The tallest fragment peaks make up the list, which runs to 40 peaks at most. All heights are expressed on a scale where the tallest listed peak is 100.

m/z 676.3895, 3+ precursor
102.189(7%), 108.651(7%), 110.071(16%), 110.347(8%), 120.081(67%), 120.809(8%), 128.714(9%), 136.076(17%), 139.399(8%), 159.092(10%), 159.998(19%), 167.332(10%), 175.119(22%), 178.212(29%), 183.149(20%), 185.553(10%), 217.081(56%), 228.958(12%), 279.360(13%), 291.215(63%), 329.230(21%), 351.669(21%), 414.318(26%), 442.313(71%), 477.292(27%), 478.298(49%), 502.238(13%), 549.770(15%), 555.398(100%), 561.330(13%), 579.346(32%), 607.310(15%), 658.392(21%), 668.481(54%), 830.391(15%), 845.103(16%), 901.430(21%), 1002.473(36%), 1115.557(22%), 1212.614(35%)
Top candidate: [iTRAQ4plex]-ALLLLFPLTAQHENFR, very strong, 99%
Elemental formula: C93[13C]3H151N24[15N]O23; Calculated monoisotopic mass: 2026.1486 Da; Mass error: -0.9 ppm; Intensity explained: 53%; Bond coverage: 11 of 15; Source protein: Ubiquitin carboxyl-terminal hydrolase isozyme L1 (Uchl1, Q9R0P9); Residues: 48-63; Species: Mus musculus
What each peak is: {"110.071": "imm H", "120.081": "imm F", "175.119": "y1", "329.230": "b2", "351.669": "y5 2+", "414.318": "a3", "442.313": "b3", "549.770": "y9-NH3 2+", "555.398": "b4", "668.481": "b5", "830.391": "y6", "901.430": "y7", "1002.473": "y8", "1115.557": "y9", "1212.614": "y10"}

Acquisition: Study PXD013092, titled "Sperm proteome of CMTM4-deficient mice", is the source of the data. Species of origin: Mus musculus. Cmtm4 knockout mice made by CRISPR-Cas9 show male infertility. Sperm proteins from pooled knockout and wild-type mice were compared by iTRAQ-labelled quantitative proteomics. Experimental condition: material: sperm; itraq mix: Cmtm4 knockout and wild type. Digestion was done with trypsin. Run on Q Exactive.